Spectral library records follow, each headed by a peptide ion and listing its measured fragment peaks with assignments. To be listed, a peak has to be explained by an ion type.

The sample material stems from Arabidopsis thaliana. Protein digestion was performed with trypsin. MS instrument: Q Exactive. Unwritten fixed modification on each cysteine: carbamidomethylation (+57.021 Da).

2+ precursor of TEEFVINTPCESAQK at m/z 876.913
120.081;13 = imm. F
129.103;11 = y1-H2O
147.114;9 = y1
203.104;35 = a2
213.088;8 = b2-H2O
219.151;9 = internal FV-CO
231.098;64 = b2
247.145;7 = internal FV
249.125;13 = internal EF-CO
277.119;23 = internal EF
342.131;11 = b3-H2O
346.210;7 = y3
360.142;75 = b3
376.189;11 = internal EFV
387.135;9 = internal PCE
406.161;9 = internal EEF
433.243;23 = y4
479.217;16 = a4
489.200;12 = b4-H2O
507.210;42 = b4
578.285;10 = a5
588.271;17 = b5-H2O
606.282;19 = b5
673.261;13 = internal PCESAQ
819.371;100 = y7
920.418;39 = y8
1016.448;12 = y9-H2O
1017.438;18 = y9-NH3
1034.463;73 = y9
1129.542;11 = y10-H2O
1130.523;16 = y10-NH3
1147.547;77 = y10
1246.619;24 = y11
1393.680;11 = y12
ID confidence: very high, 99%

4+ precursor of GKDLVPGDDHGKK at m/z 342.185
129.103;100 = y1-H2O
130.087;32 = y1-NH3
147.114;40 = y1
155.082;13 = internal PG
186.125;36 = b2
195.089;16 = internal HG
270.109;13 = internal PGD
283.141;25 = b3-H2O
285.146;16 = y8^3
301.152;38 = b3
323.184;13 = internal HGK
332.231;19 = y3
369.682;11 = y7-H2O^2
378.687;13 = y7^2
385.138;25 = internal PGDD
386.244;16 = a4
414.237;67 = b4
418.209;23 = y8-H2O^2
425.143;14 = internal GDDH
427.214;52 = y8^2
469.291;35 = y4
522.195;11 = internal PGDDH
699.345;12 = y6
738.356;13 = y7-H2O
756.367;60 = y7
ID confidence: very high, 99%